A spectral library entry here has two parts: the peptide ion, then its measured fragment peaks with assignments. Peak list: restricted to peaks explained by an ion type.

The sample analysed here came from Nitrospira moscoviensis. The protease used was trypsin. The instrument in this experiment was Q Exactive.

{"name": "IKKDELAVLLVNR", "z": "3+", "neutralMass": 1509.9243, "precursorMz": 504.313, "msms": [[143.1176, 15, "internal AV-CO"], [171.1121, 6, "internal AV"], [175.1181, 45, "y1"], [185.1642, 25, "internal VL-CO"], [199.1796, 20, "internal LL-CO"], [213.1583, 13, "internal VL"], [227.1746, 12, "internal LL"], [242.1854, 5, "b2"], [244.1281, 6, "internal KD"], [272.1336, 21, "y2-NH3"], [289.1578, 16, "y2"], [371.2010, 8, "y3-NH3"], [388.2289, 76, "y3"], [399.7401, 6, "b7 2+"], [501.3111, 100, "y4"], [614.3999, 86, "y5"], [713.4694, 21, "y6"], [727.4246, 9, "b6"], [798.4678, 23, "b7"], [897.5345, 14, "b8"]]}
Match probability: 0.98

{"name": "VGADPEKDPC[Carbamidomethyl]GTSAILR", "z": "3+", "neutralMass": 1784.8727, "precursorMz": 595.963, "msms": [[129.0651, 10, "internal GA"], [129.1018, 72, "a2"], [157.0966, 59, "b2"], [175.1181, 35, "y1"], [185.0906, 11, "internal DP-CO"], [187.0709, 8, "internal AD"], [199.1066, 23, "internal PE-CO"], [213.0860, 8, "internal DP"], [227.1010, 26, "internal PE"], [228.1331, 16, "b3"], [244.0917, 18, "internal GAD"], [244.1280, 11, "internal KD"], [288.2021, 15, "y2"], [342.1280, 7, "internal DPE"], [343.1606, 23, "b4"], [355.1957, 11, "internal PEK"], [373.1712, 7, "internal EKD"], [401.2877, 9, "y3"], [470.2249, 37, "internal DPEK"], [472.3253, 8, "y4"], [487.7579, 19, "y9 2+"], [559.3567, 19, "y5"], [609.3211, 17, "y11 2+"], [660.4020, 9, "y6"], [717.4218, 33, "y7"], [722.3694, 18, "y13 2+"], [722.8698, 21, "y13 2+ M+1"], [843.9102, 7, "y16 2+"], [844.4174, 11, "y16 2+ M+1"], [877.4509, 17, "y8"], [957.4771, 8, "y9-NH3"], [974.5022, 100, "y9"], [1089.5304, 22, "y10"], [1217.6274, 7, "y11"]]}
Match probability: 0.99